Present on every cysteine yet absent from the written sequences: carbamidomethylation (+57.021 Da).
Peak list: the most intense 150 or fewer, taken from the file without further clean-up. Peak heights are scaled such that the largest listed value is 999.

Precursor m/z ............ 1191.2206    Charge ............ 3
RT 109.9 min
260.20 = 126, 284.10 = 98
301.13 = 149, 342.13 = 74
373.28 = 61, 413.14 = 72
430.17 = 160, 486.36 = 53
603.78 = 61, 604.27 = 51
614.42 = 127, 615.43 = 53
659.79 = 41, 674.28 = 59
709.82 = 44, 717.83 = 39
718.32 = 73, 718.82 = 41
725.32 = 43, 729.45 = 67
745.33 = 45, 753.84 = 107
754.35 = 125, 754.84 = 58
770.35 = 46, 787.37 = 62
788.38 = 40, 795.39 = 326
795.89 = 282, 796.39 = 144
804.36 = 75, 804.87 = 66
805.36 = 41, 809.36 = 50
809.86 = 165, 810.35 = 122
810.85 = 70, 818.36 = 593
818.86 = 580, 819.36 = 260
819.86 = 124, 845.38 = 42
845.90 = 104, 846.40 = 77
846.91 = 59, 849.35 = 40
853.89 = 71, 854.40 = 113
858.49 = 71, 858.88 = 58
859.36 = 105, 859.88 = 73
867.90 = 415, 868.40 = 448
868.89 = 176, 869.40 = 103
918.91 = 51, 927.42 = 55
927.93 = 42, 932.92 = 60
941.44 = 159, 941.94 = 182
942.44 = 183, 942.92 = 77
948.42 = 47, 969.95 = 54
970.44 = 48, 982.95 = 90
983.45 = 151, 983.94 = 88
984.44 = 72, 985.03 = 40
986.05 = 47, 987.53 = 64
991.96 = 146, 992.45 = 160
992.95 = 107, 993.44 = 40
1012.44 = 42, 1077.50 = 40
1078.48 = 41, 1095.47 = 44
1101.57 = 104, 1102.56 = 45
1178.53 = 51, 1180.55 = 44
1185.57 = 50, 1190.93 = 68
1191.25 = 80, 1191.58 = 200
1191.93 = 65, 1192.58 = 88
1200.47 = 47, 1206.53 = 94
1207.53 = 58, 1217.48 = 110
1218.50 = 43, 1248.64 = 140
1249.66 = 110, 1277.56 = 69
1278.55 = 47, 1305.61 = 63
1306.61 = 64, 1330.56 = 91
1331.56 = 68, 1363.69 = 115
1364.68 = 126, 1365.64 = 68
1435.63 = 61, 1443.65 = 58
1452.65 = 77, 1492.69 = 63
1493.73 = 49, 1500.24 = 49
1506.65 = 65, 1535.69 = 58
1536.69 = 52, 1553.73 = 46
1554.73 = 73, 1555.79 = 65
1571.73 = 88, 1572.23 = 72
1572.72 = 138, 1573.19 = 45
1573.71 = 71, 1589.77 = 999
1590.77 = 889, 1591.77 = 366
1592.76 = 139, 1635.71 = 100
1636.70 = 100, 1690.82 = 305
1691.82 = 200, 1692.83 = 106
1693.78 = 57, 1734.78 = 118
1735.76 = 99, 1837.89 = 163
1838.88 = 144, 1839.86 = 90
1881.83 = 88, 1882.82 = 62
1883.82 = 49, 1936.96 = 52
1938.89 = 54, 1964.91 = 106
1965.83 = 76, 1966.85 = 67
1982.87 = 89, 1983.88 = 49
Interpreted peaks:
m/z 260.20: y2
m/z 373.28: y3
m/z 486.36: y4
m/z 614.42: y5
m/z 729.45: y6
m/z 858.49: y7
m/z 987.53: y8
m/z 1101.57: y9
m/z 1248.64: y10
m/z 1363.69: y11
m/z 1492.69: y12
m/z 1589.77: y13
m/z 795.39: y13²⁺
m/z 1690.82: y14
m/z 845.90: y14²⁺
m/z 1837.89: y15
m/z 1936.96: y16
m/z 1571.73: y27²⁺
m/z 301.13: b2
m/z 430.17: b3
m/z 674.28: b5
m/z 787.37: b6
m/z 1277.56: b10
m/z 1435.63: b12
m/z 718.32: b12²⁺
m/z 1506.65: b13
m/z 753.84: b13²⁺
m/z 1635.71: b14
m/z 818.36: b14²⁺
m/z 1734.78: b15
m/z 867.90: b15²⁺
m/z 1881.83: b16
m/z 941.44: b16²⁺
m/z 1982.87: b17
m/z 991.96: b17²⁺
m/z 284.10: b2-NH3
m/z 413.14: b3-NH3
m/z 770.35: b6-NH3
m/z 709.82: b12-NH3²⁺
m/z 745.33: b13-NH3²⁺
m/z 809.36: b14-H2O²⁺
m/z 809.86: b14-NH3²⁺
m/z 858.88: b15-H2O²⁺
m/z 932.92: b16-NH3²⁺
m/z 1964.91: b17-H2O
m/z 1965.83: b17-NH3
m/z 982.95: b17-H2O²⁺
m/z 983.45: b17-NH3²⁺
m/z 1185.57: prec-NH3³⁺
m/z 342.13: internal-PED
m/z 615.43: y5+i
m/z 718.82: b12²⁺+i
m/z 754.35: b13²⁺+i
m/z 754.84: b13²⁺+2i
m/z 788.38: b6+i
m/z 795.89: y13²⁺+i
m/z 796.39: y13²⁺+2i
m/z 810.35: b14-NH3²⁺+i
m/z 810.85: b14-NH3²⁺+2i
m/z 818.86: b14²⁺+i
m/z 819.36: b14²⁺+2i
m/z 846.40: y14²⁺+i
m/z 846.91: y14²⁺+2i
m/z 868.40: b15²⁺+i
m/z 868.89: b15²⁺+2i
m/z 869.40: b15²⁺+3i
m/z 941.94: b16²⁺+i
m/z 942.44: b16²⁺+2i
m/z 1278.55: b10+i
m/z 1572.23: y27²⁺+i
m/z 1590.77: y13+i
m/z 1591.77: y13+2i
m/z 1636.70: b14+i
m/z 1691.82: y14+i
m/z 1692.83: y14+2i
m/z 1838.88: y15+i
m/z 1882.82: b16+i
m/z 1883.82: b16+2i
m/z 1983.88: b17+i
Candidates, best first:
1. WNEPFISHHESAAEVFTPEDFNEEDQLILK [probable]
Mods: none
Elemental formula: C162H231N39O53
Theoretical neutral mass: 3570.6579 Da
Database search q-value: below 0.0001
Neutral mass: 3570.640 Da

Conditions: Sample species: Bacillus atrophaeus ATCC 9372. The proteins were cleaved with trypsin. MS/MS acquired on Q Exactive HF.